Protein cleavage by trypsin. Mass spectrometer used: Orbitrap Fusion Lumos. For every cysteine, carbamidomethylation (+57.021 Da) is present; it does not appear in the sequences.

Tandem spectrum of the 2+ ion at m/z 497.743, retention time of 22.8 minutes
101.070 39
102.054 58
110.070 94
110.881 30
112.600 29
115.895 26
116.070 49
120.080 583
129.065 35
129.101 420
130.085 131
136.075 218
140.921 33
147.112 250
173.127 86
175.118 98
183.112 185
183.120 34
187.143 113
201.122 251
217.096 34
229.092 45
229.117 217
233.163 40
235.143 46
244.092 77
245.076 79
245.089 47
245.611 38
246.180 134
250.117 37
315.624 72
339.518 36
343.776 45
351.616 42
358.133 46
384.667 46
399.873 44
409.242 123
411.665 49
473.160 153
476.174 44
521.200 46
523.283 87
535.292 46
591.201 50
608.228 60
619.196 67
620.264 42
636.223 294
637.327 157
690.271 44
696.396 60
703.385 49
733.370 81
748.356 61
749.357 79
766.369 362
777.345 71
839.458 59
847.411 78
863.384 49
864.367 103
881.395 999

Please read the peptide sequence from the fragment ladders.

The precursor ion (m/z 497.743, charge 2+) has a neutral mass of 993.471 Da.

y series, read from the C-terminus, starting from water plus a proton (19.018):
y1 147.112: +128.094 = K
y2 246.180: +99.068 = V
y3 409.242: +163.062 = Y
y4 523.283: +114.041 = N
y5 637.327: +114.044 = N
y6 766.369: +129.042 = E
y7 881.395: +115.026 = D
From the final y ion to the full peptide (MH+): 113.08 = L/I

Calculated mass 993.477 Da; matched peptide IDENNYVK. Caveat: nothing in these steps tells L from I.

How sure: 0.99
Identified fragments: y7 at 881.395, y1-H2O at 129.101, y6 at 766.369, a2 at 201.122, y1 at 147.112, immonium Y at 136.075, b2 at 229.117, y5 at 637.327, internal-DENN at 473.160, y2 at 246.180, y1-NH3 at 130.085, y3 at 409.242, y7-NH3 at 864.367, y4 at 523.283, internal-DE at 245.076, internal-EN at 244.092, y6-H2O at 748.356, immonium E at 102.054, y7-H2O at 863.384, internal-ENN at 358.133, internal-ENNY at 521.200, internal-NN at 229.092